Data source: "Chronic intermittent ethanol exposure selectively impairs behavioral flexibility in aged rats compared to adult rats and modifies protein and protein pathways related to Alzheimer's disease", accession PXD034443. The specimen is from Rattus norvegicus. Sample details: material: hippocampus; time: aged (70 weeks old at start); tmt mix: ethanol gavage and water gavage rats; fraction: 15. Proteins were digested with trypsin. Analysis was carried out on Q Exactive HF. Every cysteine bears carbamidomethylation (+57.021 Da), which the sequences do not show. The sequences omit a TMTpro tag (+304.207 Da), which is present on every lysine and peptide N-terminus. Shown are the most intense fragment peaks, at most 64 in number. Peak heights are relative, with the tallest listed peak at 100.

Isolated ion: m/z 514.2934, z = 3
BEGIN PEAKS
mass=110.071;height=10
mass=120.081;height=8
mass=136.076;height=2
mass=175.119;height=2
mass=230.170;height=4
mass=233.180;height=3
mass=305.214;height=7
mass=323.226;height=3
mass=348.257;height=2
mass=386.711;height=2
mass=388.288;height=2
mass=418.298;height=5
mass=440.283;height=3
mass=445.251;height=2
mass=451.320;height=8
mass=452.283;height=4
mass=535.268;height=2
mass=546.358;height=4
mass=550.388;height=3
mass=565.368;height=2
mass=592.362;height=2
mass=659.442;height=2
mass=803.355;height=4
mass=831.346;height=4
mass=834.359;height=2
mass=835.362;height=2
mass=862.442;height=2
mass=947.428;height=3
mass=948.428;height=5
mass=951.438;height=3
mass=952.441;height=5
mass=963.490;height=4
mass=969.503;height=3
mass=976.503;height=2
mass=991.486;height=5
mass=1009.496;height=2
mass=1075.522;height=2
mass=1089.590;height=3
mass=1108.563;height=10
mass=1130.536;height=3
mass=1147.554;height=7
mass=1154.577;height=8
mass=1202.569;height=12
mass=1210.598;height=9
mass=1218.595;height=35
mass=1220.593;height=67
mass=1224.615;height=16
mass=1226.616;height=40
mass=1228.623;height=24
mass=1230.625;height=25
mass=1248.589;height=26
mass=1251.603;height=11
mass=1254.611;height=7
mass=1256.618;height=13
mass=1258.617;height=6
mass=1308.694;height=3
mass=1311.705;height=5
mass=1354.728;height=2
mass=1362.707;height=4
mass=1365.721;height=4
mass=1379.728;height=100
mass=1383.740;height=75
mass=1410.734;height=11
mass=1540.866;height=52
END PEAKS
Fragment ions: 451.320 [y1], 550.388 [y2], 976.503 [y6], 1089.590 [y7], 452.283 [b1], 565.368 [b2], 991.486 [b6], 963.490 [a6], 1540.866 [precursor], 120.081 [immonium F], 305.214 [cleaved tag]
Possible sequences:
  FLGSMEVK plus a sodium ion in place of a proton (+21.982 Da), site not determined	speculative, 30%
  another sequence or form	fair, 70%
Neutral mass: 1539.858 Da